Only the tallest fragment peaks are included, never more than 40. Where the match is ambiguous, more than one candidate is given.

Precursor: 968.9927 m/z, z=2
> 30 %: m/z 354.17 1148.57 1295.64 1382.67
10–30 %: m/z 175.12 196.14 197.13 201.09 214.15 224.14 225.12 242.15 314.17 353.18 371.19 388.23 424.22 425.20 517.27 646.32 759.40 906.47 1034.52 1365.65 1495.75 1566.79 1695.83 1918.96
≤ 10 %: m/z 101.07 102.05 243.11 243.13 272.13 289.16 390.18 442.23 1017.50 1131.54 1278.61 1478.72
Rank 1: QLEALSFNQFLEEVNR [confident, 99%]
Mods: none
Precursor mass error: +0.9 ppm
Matched intensity: 93%
Cleavages seen: 14 of 15
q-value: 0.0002
Neutral mass: 1935.971 Da
Order not shown by the fragments: Q1-L2
Peak annotations:
- 101.07: a1
- 102.05: Imm-E
- 175.12: y1
- 201.09: internal EA
- 214.15: a2
- 224.14: b2-H2O
- 225.12: b2-NH3
- 242.15: b2
- 243.11: internal NQ
- 243.13: internal LE
- 272.13: y2-NH3
- 289.16: y2
- 314.17: internal LEA
- 353.18: b3-H2O
- 354.17: b3-NH3
- 371.19: b3
- 388.23: y3
- 390.18: internal FNQ
- 424.22: b4-H2O
- 425.20: b4-NH3
- 442.23: b4
- 517.27: y4
- 646.32: y5
- 759.40: y6
- 906.47: y7
- 1017.50: y8-NH3
- 1034.52: y8
- 1131.54: y9-NH3
- 1148.57: y9
- 1278.61: y10-NH3
- 1295.64: y10
- 1365.65: y11-NH3
- 1382.67: y11
- 1478.72: y12-NH3
- 1495.75: y12
- 1566.79: y13
- 1695.83: y14

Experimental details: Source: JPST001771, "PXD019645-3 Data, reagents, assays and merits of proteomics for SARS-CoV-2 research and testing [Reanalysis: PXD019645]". The study provides deep proteomes of cell line models used in SARS-CoV-2 research (Calu-3, Caco-2, ACE2-transfected A549, Vero E6) and follows proteome changes upon SARS-CoV-2 infection of Vero E6 cells. It also builds spectral libraries for DIA and PRM assays of viral proteins. Sample details: material: cells. Cleavage enzyme: trypsin. The mass spectrometer was Orbitrap Fusion Lumos.